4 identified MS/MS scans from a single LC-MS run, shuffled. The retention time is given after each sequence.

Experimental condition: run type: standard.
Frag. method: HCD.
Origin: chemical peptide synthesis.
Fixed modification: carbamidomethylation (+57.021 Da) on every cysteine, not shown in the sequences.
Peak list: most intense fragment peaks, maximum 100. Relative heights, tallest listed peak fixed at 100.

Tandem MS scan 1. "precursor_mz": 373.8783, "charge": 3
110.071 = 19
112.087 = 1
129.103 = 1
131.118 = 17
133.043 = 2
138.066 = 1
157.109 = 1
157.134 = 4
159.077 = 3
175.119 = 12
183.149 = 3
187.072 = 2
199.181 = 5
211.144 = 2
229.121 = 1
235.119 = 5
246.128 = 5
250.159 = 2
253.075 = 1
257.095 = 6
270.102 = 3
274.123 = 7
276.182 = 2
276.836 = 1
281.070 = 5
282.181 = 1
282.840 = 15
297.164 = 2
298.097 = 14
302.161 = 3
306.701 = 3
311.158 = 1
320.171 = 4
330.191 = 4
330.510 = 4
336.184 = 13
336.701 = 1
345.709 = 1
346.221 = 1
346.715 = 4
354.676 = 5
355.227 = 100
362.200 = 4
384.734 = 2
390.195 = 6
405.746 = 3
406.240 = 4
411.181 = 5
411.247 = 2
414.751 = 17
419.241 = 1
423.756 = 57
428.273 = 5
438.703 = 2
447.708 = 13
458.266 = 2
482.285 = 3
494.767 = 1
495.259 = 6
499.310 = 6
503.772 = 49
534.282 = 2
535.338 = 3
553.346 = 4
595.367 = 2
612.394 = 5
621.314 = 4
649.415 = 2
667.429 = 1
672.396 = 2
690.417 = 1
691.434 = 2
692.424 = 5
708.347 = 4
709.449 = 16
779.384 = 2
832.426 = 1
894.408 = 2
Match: LCHPLARPR - 99%
Fragment matches: 355.227 = y6^2+ | 423.756 = y7^2+ | 503.772 = y8^2+ | 110.071 = immonium H | 709.449 = y6 | 282.840 = y7^3+ | 298.097 = internal CH | 336.184 = y8^3+ | 175.119 = y1 | 274.123 = b2 | 495.259 = y8-NH3^2+ | 499.310 = y4 | 235.119 = internal HP | 246.128 = a2 | 612.394 = y5 | 692.424 = y6-NH3 | 428.273 = y3 | 411.181 = b3 | 346.715 = y6-NH3^2+ | 621.314 = b5 | 535.338 = internal PLARP | 302.161 = b5-H2O^2+ | 183.149 = internal PL-CO | 270.102 = internal CH-CO | 306.701 = y5^2+ | 482.285 = y4-NH3 | 250.159 = y4^2+ | 211.144 = internal PL | 133.043 = immonium C(cam) | 595.367 = y5-NH3 | 411.247 = y3-NH3 | 157.109 = y1-H2O | 282.181 = internal PLA | 112.087 = immonium R-NH3 | 419.241 = internal HPLA
Recorded at 14.1 min

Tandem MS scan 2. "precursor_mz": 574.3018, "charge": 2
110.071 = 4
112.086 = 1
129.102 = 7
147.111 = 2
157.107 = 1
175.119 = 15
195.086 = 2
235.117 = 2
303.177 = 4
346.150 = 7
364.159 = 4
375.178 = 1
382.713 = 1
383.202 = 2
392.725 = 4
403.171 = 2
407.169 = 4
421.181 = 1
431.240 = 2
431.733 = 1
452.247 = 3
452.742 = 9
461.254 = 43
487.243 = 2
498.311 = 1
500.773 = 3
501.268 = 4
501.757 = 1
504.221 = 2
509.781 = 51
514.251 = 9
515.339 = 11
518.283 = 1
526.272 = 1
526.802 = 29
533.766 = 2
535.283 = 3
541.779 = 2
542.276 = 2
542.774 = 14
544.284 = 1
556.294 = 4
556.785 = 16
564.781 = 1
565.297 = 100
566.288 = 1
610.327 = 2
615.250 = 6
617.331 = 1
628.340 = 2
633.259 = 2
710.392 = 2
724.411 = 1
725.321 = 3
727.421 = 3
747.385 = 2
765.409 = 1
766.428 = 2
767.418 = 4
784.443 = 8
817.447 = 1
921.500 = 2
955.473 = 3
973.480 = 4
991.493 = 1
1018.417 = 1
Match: EPHGPDALRR - 99%
Fragment matches: 565.297 = prec-H2O^2+ | 509.781 = y9^2+ | 461.254 = y8^2+ | 175.119 = y1 | 515.339 = y4 | 452.742 = y8-NH3^2+ | 784.443 = y7 | 346.150 = b3-H2O | 615.250 = b6-H2O | 110.071 = immonium H | 767.418 = y7-NH3 | 392.725 = y7^2+ | 364.159 = b3 | 973.480 = b9 | 501.268 = y9-NH3^2+ | 407.169 = internal HGPD | 500.773 = y9-H2O^2+ | 452.247 = y8-H2O^2+ | 955.473 = b9-H2O | 727.421 = y6 | 195.086 = internal HG | 403.171 = b4-H2O | 633.259 = b6 | 766.428 = y7-H2O | 710.392 = y6-NH3 | 487.243 = b9^2+ | 921.500 = y8 | 235.117 = internal PH | 504.221 = internal PHGPD | 112.086 = immonium R-NH3 | 157.107 = y1-H2O | 498.311 = y4-NH3 | 421.181 = b4
Recorded at 14.3 min

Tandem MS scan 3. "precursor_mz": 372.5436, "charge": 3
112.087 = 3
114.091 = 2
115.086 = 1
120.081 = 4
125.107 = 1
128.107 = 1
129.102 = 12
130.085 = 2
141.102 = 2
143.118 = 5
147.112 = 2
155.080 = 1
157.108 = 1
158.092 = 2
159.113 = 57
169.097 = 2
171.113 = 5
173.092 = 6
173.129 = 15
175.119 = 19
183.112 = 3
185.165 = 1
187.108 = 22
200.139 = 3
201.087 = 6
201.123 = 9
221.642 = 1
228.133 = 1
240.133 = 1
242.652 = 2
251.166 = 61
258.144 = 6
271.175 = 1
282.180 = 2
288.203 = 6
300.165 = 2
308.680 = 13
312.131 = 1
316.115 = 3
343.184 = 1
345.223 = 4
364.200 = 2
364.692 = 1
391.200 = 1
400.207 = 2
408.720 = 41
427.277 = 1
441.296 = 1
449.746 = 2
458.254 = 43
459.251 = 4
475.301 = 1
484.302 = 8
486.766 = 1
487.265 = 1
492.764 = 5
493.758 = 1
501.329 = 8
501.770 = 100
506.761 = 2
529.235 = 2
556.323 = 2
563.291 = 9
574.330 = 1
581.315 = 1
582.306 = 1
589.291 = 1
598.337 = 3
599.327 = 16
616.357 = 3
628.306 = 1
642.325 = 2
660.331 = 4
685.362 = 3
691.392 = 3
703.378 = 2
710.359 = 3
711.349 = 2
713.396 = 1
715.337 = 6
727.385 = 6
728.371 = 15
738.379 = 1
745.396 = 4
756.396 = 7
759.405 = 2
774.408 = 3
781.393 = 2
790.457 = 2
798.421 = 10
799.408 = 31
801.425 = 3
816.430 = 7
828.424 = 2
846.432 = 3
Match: ISVAEDGRLR - 99%
Fragment matches: 501.770 = y9^2+ | 251.166 = y4^2+ | 159.113 = internal SV-CO | 458.254 = y8^2+ | 408.720 = y7^2+ | 799.408 = y7-NH3 | 187.108 = internal SV | 175.119 = y1 | 599.327 = y5-NH3 | 173.129 = a2 | 728.371 = y6-NH3 | 308.680 = y5^2+ | 798.421 = y7-H2O | 201.123 = b2 | 484.302 = y4-NH3 | 501.329 = y4 | 816.430 = y7 | 288.203 = y2 | 201.087 = internal AE | 727.385 = y6-H2O | 173.092 = internal AE-CO | 258.144 = internal SVA | 143.118 = internal VA-CO | 171.113 = internal VA | 492.764 = y9-H2O^2+ | 745.396 = y6 | 616.357 = y5 | 598.337 = y5-H2O | 112.087 = immonium R-NH3 | 316.115 = internal AED | 183.112 = b2-H2O | 400.207 = y7-NH3^2+ | 300.165 = y5-NH3^2+ | 169.097 = internal SV-H2O | 828.424 = b8 | 158.092 = y1-NH3 | 282.180 = b3-H2O | 242.652 = y4-NH3^2+ | 271.175 = y2-NH3 | 240.133 = internal SVA-H2O | 157.108 = y1-H2O | 427.277 = y3-NH3
Recorded at 22.8 min

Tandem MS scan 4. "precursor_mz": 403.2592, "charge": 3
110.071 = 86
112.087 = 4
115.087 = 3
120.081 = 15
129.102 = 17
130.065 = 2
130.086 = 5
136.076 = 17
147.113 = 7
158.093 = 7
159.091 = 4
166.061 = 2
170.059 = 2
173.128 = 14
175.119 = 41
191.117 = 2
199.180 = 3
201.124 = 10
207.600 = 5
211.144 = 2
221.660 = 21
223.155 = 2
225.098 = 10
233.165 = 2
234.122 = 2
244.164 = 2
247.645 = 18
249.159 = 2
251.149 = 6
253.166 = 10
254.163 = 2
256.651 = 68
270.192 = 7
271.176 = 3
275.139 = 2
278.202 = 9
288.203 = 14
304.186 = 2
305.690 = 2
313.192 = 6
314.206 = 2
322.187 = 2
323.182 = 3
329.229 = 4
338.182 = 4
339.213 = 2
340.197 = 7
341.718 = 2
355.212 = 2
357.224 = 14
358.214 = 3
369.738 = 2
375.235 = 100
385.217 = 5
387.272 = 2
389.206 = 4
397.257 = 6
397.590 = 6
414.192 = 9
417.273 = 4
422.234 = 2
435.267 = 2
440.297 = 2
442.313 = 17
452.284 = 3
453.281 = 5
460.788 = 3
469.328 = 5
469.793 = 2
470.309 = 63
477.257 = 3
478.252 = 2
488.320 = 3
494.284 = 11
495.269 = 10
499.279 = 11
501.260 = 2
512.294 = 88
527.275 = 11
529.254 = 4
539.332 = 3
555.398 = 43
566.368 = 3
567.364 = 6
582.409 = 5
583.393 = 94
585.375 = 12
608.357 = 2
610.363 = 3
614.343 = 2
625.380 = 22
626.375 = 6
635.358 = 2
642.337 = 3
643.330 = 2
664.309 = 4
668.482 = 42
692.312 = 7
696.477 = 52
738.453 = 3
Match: LRSLLLHSLR - 99%
Fragment matches: 375.235 = y3 | 583.393 = b5 | 512.294 = y4 | 110.071 = immonium H | 256.651 = y4^2+ | 470.309 = b4 | 696.477 = b6 | 555.398 = a5 | 668.482 = a6 | 175.119 = y1 | 625.380 = y5 | 247.645 = y4-H2O^2+ | 442.313 = a4 | 357.224 = b3 | 288.203 = y2 | 173.128 = internal SL-CO | 494.284 = y4-H2O | 495.269 = y4-NH3 | 253.166 = b2-NH3 | 225.098 = internal HS | 201.124 = internal SL | 158.093 = y1-NH3 | 270.192 = b2 | 340.197 = b3-NH3 | 251.149 = internal LH | 397.590 = prec-H2O^3+ 13C | 397.257 = prec-H2O^3+ | 313.192 = y5^2+ | 453.281 = b4-NH3 | 417.273 = b7^2+ | 112.087 = immonium R-NH3 | 329.229 = a3 | 338.182 = internal LHS | 539.332 = y9-NH3^2+ | 271.176 = y2-NH3 | 460.788 = b8^2+ | 566.368 = b5-NH3 | 223.155 = internal LH-CO | 314.206 = internal SLL | 304.186 = y5-H2O^2+ | 369.738 = y6^2+ | 339.213 = b3-H2O | 608.357 = y5-NH3 | 469.793 = y8^2+
Probably mixed in: RPCLPPTVLR, charge 3, m/z 403.57; its peaks: 254.163 = b2 | 387.272 = y3 | 414.192 = b3 | 488.320 = y4 | 527.275 = b4 | 585.375 = y5
Recorded at 30.7 min